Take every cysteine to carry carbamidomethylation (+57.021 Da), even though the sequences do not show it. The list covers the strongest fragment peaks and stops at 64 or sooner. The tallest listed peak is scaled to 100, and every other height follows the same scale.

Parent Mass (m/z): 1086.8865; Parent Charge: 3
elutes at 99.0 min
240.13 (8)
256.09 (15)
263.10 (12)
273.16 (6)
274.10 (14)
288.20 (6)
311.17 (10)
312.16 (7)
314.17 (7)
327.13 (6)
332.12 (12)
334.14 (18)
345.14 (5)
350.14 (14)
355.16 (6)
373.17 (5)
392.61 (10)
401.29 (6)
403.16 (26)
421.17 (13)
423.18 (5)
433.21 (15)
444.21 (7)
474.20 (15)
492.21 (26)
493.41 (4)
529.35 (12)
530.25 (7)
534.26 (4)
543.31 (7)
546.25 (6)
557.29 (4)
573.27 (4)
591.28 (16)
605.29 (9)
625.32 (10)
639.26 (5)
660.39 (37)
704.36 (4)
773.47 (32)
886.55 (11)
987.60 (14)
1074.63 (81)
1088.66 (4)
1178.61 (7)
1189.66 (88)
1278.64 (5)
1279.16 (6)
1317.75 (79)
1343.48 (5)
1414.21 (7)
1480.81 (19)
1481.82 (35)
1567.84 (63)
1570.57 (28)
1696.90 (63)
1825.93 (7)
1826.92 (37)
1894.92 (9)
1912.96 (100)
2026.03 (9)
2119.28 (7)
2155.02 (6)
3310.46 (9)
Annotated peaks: 288.20: y2 +LR, 401.29: y3 +L, 529.35: y4 +Q, 660.39: y5 +M, 773.47: y6 +I, 886.55: y7 +I, 987.60: y8 +T, 1074.63: y9 +S, 1189.66: y10 +D, 1317.75: y11 +K, 1480.81: y12 +Y, 1567.84: y13 +S, 1696.90: y14 +E, 1825.93: y15 +E, 1912.96: y16 +S, 2026.03: y17 +L, 433.21: b4, 591.28: b6 +SA, 704.36: b7 +I, 573.27: b6-18, 256.09: internal-DSA-18, 263.10: internal-FD, 274.10: internal-DSA, 314.17: internal-IAE, 332.12: internal-FDS-18, 334.14: internal-AFD, 350.14: internal-FDS, 421.17: internal-AFDS
Peptide matches:
- VAFDSAIAELDTLSEESYKDSTIIMQLLR (almost certain)
Modifications: none
Molecular formula: C143H232N34O50S
Monoisotopic mass: 3257.6377 Da
Precursor error: -0.0 ppm
Bonds covered: 19 of 28
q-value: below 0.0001
Taxon: Schistosoma mansoni
Observed mass: 3257.638 Da
Stretches of unproven order: V1-D4, S5-A6, A8-T12, L28-R29

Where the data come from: Taxonomy: Schistosoma mansoni. Conditions of this sample: material: esophageal fragment; time: adult, 45 days after mouse infection. Cleaved with trypsin.